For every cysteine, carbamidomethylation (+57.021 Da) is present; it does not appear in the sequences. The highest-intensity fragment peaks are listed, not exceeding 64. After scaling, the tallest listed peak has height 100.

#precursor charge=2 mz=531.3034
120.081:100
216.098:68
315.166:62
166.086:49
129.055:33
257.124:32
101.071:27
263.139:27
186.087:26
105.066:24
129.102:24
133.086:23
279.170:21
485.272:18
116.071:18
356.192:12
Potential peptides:
* SQVVAGQILF (prob. 0.99)
PTMs: none
Monoisotopic mass: 1060.5917 Da
Precursor mass error: +0.5 ppm
Intensity explained: 74%
Backbone bonds with an ion: 5 of 9
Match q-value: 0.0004
Precursor neutral mass: 1060.592 Da
Cleavage: one end was not made by the enzyme
Order not shown by the fragments: S1-Q2, V4-A5, G6-I8
Peak labels:
101.07 → Imm-Q
120.08 → Imm-F
166.09 → y1
186.09 → internal GQ
216.10 → b2
257.12 → internal AGQ
279.17 → y2
315.17 → b3
356.19 → internal VAGQ
485.27 → b5

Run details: This one is from Rattus norvegicus. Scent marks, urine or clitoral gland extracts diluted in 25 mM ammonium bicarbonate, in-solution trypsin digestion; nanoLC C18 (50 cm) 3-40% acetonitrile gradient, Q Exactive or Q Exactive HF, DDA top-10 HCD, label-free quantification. Sample details: method: nanoLC-MS/MS, data-dependent acquisition, label-free. The proteins underwent trypsin digestion.